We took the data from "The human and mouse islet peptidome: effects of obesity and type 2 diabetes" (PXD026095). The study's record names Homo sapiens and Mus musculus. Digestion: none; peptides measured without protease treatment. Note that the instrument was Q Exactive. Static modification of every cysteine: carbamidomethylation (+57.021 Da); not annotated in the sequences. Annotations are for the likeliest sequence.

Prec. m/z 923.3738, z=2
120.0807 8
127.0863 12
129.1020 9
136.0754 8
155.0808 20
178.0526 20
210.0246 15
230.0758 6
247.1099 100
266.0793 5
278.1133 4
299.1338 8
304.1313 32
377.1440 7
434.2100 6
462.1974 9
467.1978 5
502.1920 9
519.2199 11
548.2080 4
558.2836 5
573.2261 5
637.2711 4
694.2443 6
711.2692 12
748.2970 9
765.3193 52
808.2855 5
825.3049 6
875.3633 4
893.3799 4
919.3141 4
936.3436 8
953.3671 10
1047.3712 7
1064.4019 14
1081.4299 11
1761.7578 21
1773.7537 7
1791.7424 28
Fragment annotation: {"y2+": 247.11, "y7+": 765.32, "y3+": 304.13, "internal GP": 155.08, "b9-NH3+": 1064.40, "b6+": 711.27, "internal GP-CO": 127.09, "b9+": 1081.43, "internal PSNYG": 519.22, "b8+": 953.37, "y7-NH3+": 748.30, "internal PSNY": 462.20, "immonium Y": 136.08, "internal PSN": 299.13, "b8-NH3+": 936.34, "immonium F": 120.08, "b3+": 377.14, "b6-NH3+": 694.24, "b7+": 825.30, "b2+": 230.08, "b7-NH3+": 808.29, "y4+": 467.20, "b5+": 548.21, "y8+": 893.38, "internal NY": 278.11, "y8-H2O+": 875.36}
Rank 1: NDFGNYNQQPSNYGPM
Confidence: 90%
Monoisotopic mass: 1844.7424 Da | Precursor mass error: -5.1 ppm | Matched intensity: 72% | Cleavages seen: 10 of 15 | Precursor neutral mass: 1844.733 Da | Residues the ladder does not order: N1-D2, G4-N5, P10-N12, P15-M16